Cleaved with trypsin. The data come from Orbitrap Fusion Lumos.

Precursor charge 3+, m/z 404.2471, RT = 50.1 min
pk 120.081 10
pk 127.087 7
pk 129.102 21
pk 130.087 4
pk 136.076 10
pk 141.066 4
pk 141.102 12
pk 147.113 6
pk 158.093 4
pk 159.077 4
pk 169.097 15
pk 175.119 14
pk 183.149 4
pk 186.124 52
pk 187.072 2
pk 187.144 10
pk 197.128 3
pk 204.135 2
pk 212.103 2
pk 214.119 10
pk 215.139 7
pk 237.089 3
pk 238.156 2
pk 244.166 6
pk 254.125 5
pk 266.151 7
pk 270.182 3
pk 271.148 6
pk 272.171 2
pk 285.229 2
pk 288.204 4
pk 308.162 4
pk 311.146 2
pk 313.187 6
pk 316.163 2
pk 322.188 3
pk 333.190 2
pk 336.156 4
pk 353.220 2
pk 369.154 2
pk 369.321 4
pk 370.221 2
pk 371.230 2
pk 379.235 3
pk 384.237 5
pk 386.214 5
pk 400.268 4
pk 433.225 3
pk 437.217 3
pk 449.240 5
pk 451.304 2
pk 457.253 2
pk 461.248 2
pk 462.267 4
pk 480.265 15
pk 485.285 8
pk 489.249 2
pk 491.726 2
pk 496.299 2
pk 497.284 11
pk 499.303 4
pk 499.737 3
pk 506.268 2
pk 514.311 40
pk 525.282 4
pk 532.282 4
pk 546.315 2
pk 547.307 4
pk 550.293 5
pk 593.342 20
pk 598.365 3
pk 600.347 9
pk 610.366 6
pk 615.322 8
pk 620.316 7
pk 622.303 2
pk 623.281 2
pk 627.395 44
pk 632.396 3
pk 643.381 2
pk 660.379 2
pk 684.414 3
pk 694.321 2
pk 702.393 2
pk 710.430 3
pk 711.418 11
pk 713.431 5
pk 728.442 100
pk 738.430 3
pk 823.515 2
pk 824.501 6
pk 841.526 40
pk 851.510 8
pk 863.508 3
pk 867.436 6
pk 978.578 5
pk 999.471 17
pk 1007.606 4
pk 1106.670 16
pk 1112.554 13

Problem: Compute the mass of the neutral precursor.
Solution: In daltons, 1209.719, from (m/z − 1.00728) × 3.

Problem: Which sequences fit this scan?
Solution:
1. NVGVITLNRPK (prob. 0.99)

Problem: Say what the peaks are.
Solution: {"129.102": "y1-H2O+", "130.087": "y1-NH3+", "147.113": "y1+", "186.124": "a2+", "187.144": "internal IT-CO", "197.128": "internal IT-H2O", "214.119": "b2+", "215.139": "internal IT", "244.166": "y2+", "270.182": "internal GVI", "371.230": "internal GVIT", "384.237": "internal LNR", "400.268": "y3+", "485.285": "internal TLNR", "496.299": "y4-H2O+", "497.284": "y4-NH3+", "514.311": "y4+", "610.366": "y5-NH3+", "627.395": "y5+", "710.430": "y6-H2O+", "711.418": "y6-NH3+", "728.442": "y6+", "823.515": "y7-H2O+", "824.501": "y7-NH3+", "841.526": "y7+"}

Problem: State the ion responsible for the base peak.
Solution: m/z: 728.442 | Ion: y6+ | Description: the last 6 residues (TLNRPK), charge 1+

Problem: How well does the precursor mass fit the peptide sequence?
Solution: The mass error is +0.1 ppm, as the calculated m/z is 404.2471.

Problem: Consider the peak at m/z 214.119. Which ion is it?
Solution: The peak at m/z 214.119 is the ion b2+, which here means the first 2 residues (NV), charge 1+.

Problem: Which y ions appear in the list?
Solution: y1, y2, y3, y4, y5, y6 and y7.